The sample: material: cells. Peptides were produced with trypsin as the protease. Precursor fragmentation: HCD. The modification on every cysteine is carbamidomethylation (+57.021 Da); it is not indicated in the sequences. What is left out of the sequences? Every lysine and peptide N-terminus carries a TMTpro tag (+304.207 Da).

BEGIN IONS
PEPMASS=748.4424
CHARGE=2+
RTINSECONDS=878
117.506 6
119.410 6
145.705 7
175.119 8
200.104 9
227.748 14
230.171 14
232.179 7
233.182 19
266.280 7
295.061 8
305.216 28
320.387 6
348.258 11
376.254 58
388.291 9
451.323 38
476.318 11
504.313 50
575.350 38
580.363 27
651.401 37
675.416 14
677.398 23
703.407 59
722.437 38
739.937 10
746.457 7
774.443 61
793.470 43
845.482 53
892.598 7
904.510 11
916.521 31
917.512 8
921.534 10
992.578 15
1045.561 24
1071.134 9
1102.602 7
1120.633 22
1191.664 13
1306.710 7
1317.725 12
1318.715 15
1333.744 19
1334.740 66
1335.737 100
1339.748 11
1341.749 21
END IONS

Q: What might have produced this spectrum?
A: AQAQAAAEK
Confidence in the match: confident

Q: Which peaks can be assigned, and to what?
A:
200.10 → internal QA
305.22 → tag ion
348.26 → a1
376.25 → b1
451.32 → y1
476.32 → a2
504.31 → b2
575.35 → b3
580.36 → y2
651.40 → y3
675.42 → a4
703.41 → b4
722.44 → y4
739.94 → precursor-NH3^2
774.44 → b5
793.47 → y5
845.48 → b6
904.51 → y6-NH3
916.52 → b7
921.53 → y6
992.58 → y7
1045.56 → b8
1120.63 → y8

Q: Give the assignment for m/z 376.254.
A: It is b1 at m/z 376.254: the first residue (A), charge 1+.

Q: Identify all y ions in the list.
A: y1, y2, y3, y4, y5, y6, y7 and y8.

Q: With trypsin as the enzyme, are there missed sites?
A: None present.

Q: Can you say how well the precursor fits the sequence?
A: Calculation gives m/z 748.4398, hence an error of +3.4 ppm.